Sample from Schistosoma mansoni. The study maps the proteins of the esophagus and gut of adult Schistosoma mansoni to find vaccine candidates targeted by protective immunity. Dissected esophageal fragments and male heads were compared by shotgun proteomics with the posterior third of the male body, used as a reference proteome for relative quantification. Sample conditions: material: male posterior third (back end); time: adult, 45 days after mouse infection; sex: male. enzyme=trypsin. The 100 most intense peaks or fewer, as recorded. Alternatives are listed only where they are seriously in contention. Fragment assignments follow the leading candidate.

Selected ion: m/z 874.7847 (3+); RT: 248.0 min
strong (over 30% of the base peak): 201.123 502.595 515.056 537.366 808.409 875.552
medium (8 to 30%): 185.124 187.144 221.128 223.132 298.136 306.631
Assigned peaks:
* 187.144 = y3^2
* 201.123 = b2
Ranking: {"ISTVVHQKDM[Oxidation]NRFNQAYSNLLK": "60%"}
Neutral mass: 2621.332 Da